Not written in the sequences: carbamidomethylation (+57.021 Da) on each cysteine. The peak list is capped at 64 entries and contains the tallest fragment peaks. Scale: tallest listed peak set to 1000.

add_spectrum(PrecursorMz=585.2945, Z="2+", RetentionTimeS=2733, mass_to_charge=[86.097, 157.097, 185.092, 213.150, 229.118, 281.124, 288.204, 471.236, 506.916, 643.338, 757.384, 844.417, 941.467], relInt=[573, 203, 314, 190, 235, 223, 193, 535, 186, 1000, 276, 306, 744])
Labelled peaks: imm L/I 86.097, PS-28 internal 157.097, PS internal 185.092, b2 229.118, y2 288.204, y8^2+ 471.236, y5 643.338, y6 757.384, y7 844.417, y8 941.467
Peptide: LDPSNPEELR (confidence 0.99)
Mods: none | Calculated mass: 1168.5724 Da | Explained intensity: 88% | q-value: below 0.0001 | Precursor neutral mass: 1168.574 Da | Order not shown by the fragments: L1-D2, P6-E8, L9-R10

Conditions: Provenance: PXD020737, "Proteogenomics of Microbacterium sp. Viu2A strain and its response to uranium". Sample organism: Microbacterium sp. Experimental condition: strain: Viu2A. Proteins were digested with trypsin. MS instrument: Q Exactive HF.